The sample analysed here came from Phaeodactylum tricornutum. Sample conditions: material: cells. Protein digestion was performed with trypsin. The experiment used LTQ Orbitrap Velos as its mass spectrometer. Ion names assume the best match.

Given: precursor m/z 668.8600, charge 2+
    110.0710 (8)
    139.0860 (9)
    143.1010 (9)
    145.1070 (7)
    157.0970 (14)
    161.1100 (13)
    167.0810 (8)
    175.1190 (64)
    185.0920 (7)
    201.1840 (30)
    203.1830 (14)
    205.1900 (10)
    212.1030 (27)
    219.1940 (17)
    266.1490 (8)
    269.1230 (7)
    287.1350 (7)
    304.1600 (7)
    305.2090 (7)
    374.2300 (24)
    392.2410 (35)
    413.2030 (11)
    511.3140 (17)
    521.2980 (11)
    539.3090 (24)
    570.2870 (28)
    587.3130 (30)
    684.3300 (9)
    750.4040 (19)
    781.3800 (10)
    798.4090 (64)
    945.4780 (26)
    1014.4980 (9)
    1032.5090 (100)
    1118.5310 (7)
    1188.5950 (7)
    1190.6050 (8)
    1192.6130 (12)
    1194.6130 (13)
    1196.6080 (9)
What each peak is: 175.1190 (y1), 304.1600 (y2), 587.3130 (y5), 798.4090 (y7), 945.4780 (y8), 392.2410 (b1), 539.3090 (b2), 750.4040 (b4), 287.1350 (y2-NH3), 570.2870 (y5-NH3), 684.3300 (y6-NH3), 781.3800 (y7-NH3), 521.2980 (b2-H2O), 511.3140 (a2), 157.0970 (PS-CO internal), 167.0810 (PS-H2O internal), 185.0920 (PS internal), 212.1030 (PN internal), 413.2030 (PSVE internal), 305.2090 (tag ion)
Best match: (itraq8)-SFPNPSVER (confidence 99%)
Modified residues: an iTRAQ 8-plex tag on the N-terminus
Calculated monoisotopic mass: 1335.7090 Da
Error: -2.6 ppm
Bonds covered: 5 of 8
Specificity: one end was not made by the enzyme